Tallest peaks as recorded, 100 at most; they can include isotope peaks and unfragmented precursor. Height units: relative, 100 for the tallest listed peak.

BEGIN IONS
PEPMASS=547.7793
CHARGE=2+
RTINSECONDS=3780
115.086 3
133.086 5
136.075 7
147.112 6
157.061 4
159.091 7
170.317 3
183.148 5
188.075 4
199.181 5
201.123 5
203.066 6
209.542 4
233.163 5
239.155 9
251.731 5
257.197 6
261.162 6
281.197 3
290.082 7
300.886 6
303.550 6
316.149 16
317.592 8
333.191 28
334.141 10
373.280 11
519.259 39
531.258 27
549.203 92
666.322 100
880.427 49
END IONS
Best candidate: SDLLFGEWK (very strong)
Mods: none
Molecular formula: C52H75N11O15
Calculated monoisotopic mass: 1093.5444 Da
Mass error: -0.3 ppm
From protein: Plastid lipid-associated protein/fibrillin conserved domain-containing protein (CHLRE_07g325736v5, A0A2K3DJF7)
Assignments:
| m/z | ion |
|---|---|
| 147.112 | y(1) |
| 159.091 | imm(W) |
| 203.066 | b(2) |
| 316.149 | b(3) |
| 333.191 | y(2) |
| 334.141 | int. FGE |
| 519.259 | y(4) |
| 666.322 | y(5) |

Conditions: Species sampled: Chlamydomonas reinhardtii. Sample details: material: cells, membrane-enriched pellet; treatment: control (UV-B blocked); time: 16 h; medium: High Salt Medium. Protease for the digest: trypsin. MS used: Q Exactive HF.